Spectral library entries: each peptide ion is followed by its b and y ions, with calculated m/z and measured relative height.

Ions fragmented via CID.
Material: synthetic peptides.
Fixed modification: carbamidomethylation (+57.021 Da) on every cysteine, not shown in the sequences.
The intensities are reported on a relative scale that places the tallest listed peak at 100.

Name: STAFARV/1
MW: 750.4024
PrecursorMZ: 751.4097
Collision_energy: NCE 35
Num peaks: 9
260.124 5 b3
274.187 3 y2
345.224 5 y3
407.193 10 b4
478.230 12 b5
492.293 6 y4
563.330 9 y5
634.331 100 b6
664.378 3 y6

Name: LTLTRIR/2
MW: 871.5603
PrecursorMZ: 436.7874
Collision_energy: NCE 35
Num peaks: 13
175.119 100 y1
215.139 53 b2
273.180 9 y4^2
288.203 38 y2
328.223 12 b3
329.722 62 y5^2
380.245 94 y6^2
444.304 6 y3
545.352 41 y4
585.372 78 b5
658.436 56 y5
698.456 100 b6
759.484 19 y6

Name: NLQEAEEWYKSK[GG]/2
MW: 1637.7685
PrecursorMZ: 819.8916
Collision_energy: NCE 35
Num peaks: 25
261.156 15 y1
348.188 57 y2
356.193 13 b3
476.283 81 y3
477.738 3 y6^2
485.235 14 b4
542.259 1 y7^2
556.273 11 b5
577.777 1 y8^2
639.346 100 y4
642.299 1 y9^2
685.315 15 b6
689.817 2 b11^2
706.328 23 y10^2
762.870 87 y11^2
825.425 23 y5
954.468 57 y6
1000.437 29 b8
1083.510 50 y7
1154.548 55 y8
1163.500 45 b9
1283.590 42 y9
1291.595 12 b10
1378.627 27 b11
1411.649 12 y10

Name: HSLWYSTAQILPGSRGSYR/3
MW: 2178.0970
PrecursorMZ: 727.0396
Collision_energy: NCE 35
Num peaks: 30
225.098 5 b2
338.182 4 y2
440.225 7 y8^2
482.236 2 y4
496.767 5 y9^2
524.262 5 b4
537.754 2 b9^2
553.309 2 y10^2
594.296 2 b10^2
617.339 4 y11^2
638.337 2 y5
650.838 2 b11^2
652.857 6 y12^2
687.325 5 b5
699.364 10 b12^2
703.381 11 y13^2
746.897 27 y14^2
774.357 2 b6
828.429 58 y15^2
849.442 2 b15^2
875.405 2 b7
879.443 4 y8
921.468 83 y16^2
946.442 2 b8
978.010 100 y17^2
1003.000 5 b18^2
1021.526 72 y18^2
1074.500 1 b9
1187.584 2 b10
1300.668 1 b11

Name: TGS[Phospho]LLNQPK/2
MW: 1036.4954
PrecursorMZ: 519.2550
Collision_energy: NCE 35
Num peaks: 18
159.076 6 b2
244.166 54 y2
300.179 3 y5^2
326.075 10 b3
356.721 2 y6^2
372.224 25 y3
439.159 9 b4
440.220 8 y7^2
468.731 10 y8^2
486.267 100 y4
552.243 10 b5
599.351 92 y5
666.286 8 b6
712.435 24 y6
794.344 17 b7
879.434 18 y7
891.397 4 b8
936.455 4 y8

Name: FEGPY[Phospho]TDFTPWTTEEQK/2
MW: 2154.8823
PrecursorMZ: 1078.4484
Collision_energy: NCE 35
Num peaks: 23
404.214 1 y3
533.257 3 y4
634.304 9 y5
674.222 2 b5
735.352 15 y6
775.270 2 b6
863.356 2 y13^2
890.297 10 b7
911.882 25 y14^2
921.431 3 y7
940.393 30 y15^2
1004.914 2 y16^2
1018.484 100 y8
1037.365 15 b8
1119.532 27 y9
1138.413 25 b9
1266.600 12 y10
1381.627 10 y11
1421.545 6 b11
1482.675 6 y12
1522.593 2 b12
1752.683 1 b14
1881.725 2 b15

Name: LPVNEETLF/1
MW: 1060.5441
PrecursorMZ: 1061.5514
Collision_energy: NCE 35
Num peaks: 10
424.255 5 b4
509.261 2 y4
553.298 17 b5
638.303 1 y5
682.341 48 b6
752.346 4 y6
783.388 68 b7
851.415 20 y7
896.472 100 b8
948.467 6 y8

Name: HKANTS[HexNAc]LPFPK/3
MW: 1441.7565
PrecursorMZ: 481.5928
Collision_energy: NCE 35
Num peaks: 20
147.113 4 y1
169.103 13 b3^2
226.124 25 b4^2
244.166 85 y2
244.647 18 y4^2
266.161 100 b2
337.198 15 b3
391.234 15 y3
446.245 3 y6^2
451.241 19 b4
488.287 88 y4
496.769 3 y7^2
552.289 84 b5
553.790 9 y8^2
589.309 4 y9^2
600.306 16 b9^2
601.371 39 y5
653.356 9 y10^2
891.482 7 y6
955.484 1 b7

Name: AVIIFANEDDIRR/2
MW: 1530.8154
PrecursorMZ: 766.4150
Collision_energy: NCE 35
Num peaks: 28
284.197 39 b3
331.220 2 y2
397.281 18 b4
402.204 4 y6^2
444.304 77 y3
459.225 5 y7^2
494.744 10 y8^2
544.349 15 b5
559.331 100 y4
568.278 20 y9^2
615.386 21 b6
624.820 37 y10^2
674.358 25 y5
679.359 3 b12^2
681.362 25 y11^2
729.429 12 b7
730.896 9 y12^2
803.401 8 y6
858.472 20 b8
917.444 13 y7
973.499 16 b9
988.481 18 y8
1088.526 11 b10
1135.549 22 y9
1201.610 2 b11
1248.633 8 y10
1357.711 39 b12
1361.717 1 y11

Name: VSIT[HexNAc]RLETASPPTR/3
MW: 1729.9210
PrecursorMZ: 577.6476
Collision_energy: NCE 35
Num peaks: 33
187.108 5 b2
235.640 5 y4^2
276.167 1 y2
279.156 3 y5^2
300.192 1 b3
314.674 1 y6^2
365.198 3 y7^2
373.219 5 y3
429.719 2 y8^2
437.256 1 b6^2
470.272 60 y4
486.261 14 y9^2
501.777 9 b7^2
552.301 100 b8^2
557.304 36 y5
564.312 11 y10^2
587.819 2 b9^2
604.319 2 b4
628.341 10 y6
631.335 12 b10^2
679.862 3 b11^2
716.376 9 y11^2
728.388 1 b12^2
729.389 14 y7
760.420 1 b5
772.918 22 y12^2
778.912 2 b13^2
816.434 6 y13^2
858.432 2 y8
873.504 1 b6
971.516 9 y9
1002.547 2 b7
1261.663 1 b10

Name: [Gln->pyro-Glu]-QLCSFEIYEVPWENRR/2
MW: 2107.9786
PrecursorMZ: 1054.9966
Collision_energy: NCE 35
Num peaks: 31
331.220 3 y2
385.154 47 b3
445.263 24 y3
472.186 26 b4
543.278 6 y8^2
574.306 12 y4
619.254 37 b5
624.810 18 y9^2
681.352 88 y10^2
745.873 13 y11^2
748.297 100 b6
760.385 6 y5
819.407 28 y12^2
857.438 59 y6
861.381 76 b7
862.923 63 y13^2
942.939 14 y14^2
956.506 72 y7
967.941 7 b15^2
999.481 18 y15^2
1024.444 54 b8
1085.549 4 y8
1153.487 14 b9
1248.612 13 y9
1252.555 10 b10
1349.608 5 b11
1361.696 5 y10
1490.739 4 y11
1535.688 4 b12
1664.730 2 b13
1934.874 12 b15

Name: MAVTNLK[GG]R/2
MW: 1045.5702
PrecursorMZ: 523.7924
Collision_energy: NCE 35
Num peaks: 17
175.119 24 y1
203.085 31 b2
302.153 30 b3
322.696 2 y4^2
373.219 7 y5^2
403.201 10 b4
417.257 32 y2
422.754 67 y6^2
458.272 15 y7^2
517.244 2 b5
530.341 17 y3
630.328 7 b6
644.384 44 y4
745.432 100 y5
844.500 35 y6
872.466 12 b7
915.537 9 y7